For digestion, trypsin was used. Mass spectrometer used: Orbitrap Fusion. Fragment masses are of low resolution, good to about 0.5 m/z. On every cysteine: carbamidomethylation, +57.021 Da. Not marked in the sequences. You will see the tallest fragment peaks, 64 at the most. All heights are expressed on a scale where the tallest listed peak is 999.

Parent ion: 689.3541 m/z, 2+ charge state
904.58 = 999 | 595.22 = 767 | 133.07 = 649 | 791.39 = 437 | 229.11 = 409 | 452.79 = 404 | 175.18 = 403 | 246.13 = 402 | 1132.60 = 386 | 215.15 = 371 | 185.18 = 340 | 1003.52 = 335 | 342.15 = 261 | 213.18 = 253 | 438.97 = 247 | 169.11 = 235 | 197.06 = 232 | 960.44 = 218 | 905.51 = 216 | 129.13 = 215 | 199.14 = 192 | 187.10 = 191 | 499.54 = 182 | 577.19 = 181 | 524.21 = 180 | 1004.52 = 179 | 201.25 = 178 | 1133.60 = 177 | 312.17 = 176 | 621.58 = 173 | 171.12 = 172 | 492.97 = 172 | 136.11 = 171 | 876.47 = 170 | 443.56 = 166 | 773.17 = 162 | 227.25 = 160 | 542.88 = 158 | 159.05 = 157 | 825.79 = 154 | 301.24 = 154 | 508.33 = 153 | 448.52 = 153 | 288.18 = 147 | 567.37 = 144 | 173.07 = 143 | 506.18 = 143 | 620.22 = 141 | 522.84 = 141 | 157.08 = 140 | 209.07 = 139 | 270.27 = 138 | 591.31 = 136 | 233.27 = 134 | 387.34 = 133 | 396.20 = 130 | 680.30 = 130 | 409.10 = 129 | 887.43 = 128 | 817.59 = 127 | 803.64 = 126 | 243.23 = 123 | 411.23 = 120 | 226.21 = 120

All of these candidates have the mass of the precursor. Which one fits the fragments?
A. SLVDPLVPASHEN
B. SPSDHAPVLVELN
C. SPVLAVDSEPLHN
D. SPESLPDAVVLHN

Option B. b and y ions matched: 2 for A, 12 for B, 4 for C and 3 for D.

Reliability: 99%
Assigned peaks:
904.58 b9
595.22 b6
133.07 y1
791.39 b8
229.11 y2-NH3 or y4-NH3(2+)
452.79 b9(2+)
246.13 y2
1132.60 b11
185.18 b2
1003.52 b10
905.51 b9 M+1
577.19 b6-H2O
524.21 b5
1004.52 b10 M+1
1133.60 b11 M+1
876.47 a9
506.18 b5-H2O
157.08 a2
680.30 parent-H2O(2+)